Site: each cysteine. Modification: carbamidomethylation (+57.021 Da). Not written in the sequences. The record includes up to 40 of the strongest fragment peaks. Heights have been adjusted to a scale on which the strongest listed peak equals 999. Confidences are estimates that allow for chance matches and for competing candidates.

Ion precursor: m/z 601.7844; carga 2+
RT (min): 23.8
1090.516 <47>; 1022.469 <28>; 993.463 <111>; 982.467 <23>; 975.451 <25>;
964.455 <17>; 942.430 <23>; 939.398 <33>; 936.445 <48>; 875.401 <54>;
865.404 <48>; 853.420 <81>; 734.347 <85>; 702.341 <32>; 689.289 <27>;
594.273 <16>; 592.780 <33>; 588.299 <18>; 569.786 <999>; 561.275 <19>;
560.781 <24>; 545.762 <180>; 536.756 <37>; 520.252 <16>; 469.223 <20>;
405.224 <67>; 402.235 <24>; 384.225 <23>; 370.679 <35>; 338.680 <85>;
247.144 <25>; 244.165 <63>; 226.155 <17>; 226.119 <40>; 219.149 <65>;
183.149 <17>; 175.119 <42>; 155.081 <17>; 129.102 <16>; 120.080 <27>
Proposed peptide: VFTDRDFM[+15.9949]R
Confidence: high
Mods: oxidation on M8; Calculated mass: 1201.5550 Da; Mass error: -0.6 ppm; Share of listed intensity explained: 59%; Cleavages seen: 4 of 8; Protein: DUF3857 domain-containing protein (Fjoh_1568, A5FJM6)
Ions assigned:
1090.516 <47> <n/a>; 1022.469 <28> <n/a>; 993.463 <111> <n/a>; 982.467 <23> <n/a>; 975.451 <25> <n/a>;
964.455 <17> <b8-CH4SO>; 942.430 <23> <n/a>; 939.398 <33> <y7-NH3>; 936.445 <48> <n/a>; 875.401 <54> <n/a>;
865.404 <48> <n/a>; 853.420 <81> <n/a>; 734.347 <85> <b6>; 702.341 <32> <n/a>; 689.289 <27> <n/a>;
594.273 <16> <n/a>; 592.780 <33> <precursor-H2O(2+)>; 588.299 <18> <n/a>; 569.786 <999> <precursor-CH4SO(2+)>; 561.275 <19> <n/a>;
560.781 <24> <n/a>; 545.762 <180> <n/a>; 536.756 <37> <n/a>; 520.252 <16> <y4-CH4SO>; 469.223 <20> <y3>;
405.224 <67> <y3-CH4SO>; 402.235 <24> <n/a>; 384.225 <23> <n/a>; 370.679 <35> <y5(2+)>; 338.680 <85> <y5-CH4SO(2+)>;
247.144 <25> <b2>; 244.165 <63> <n/a>; 226.155 <17> <n/a>; 226.119 <40> <n/a>; 219.149 <65> <a2>;
183.149 <17> <n/a>; 175.119 <42> <y1>; 155.081 <17> <n/a>; 129.102 <16> <n/a>; 120.080 <27> <immonium F>
Apparently also in the isolation window: IPGAYNADGTPK/2 at m/z 602.30, with 244.165 = y2, 402.235 = y4, 588.299 = y6, 702.341 = y7, 865.404 = y8, 936.445 = y9, 993.463 = y10, 1090.516 = y11

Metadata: The biological material was derived from Flavobacterium johnsoniae UW101. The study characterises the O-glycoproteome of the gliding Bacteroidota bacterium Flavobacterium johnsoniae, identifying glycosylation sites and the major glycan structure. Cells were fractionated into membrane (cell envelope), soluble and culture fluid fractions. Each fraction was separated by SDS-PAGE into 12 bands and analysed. Recorded for this sample: strain: UW101; extract: SDS-PAGE gel bands, trypsin digest. The proteins were cleaved with trypsin. Acquisition instrument: Orbitrap Fusion Lumos.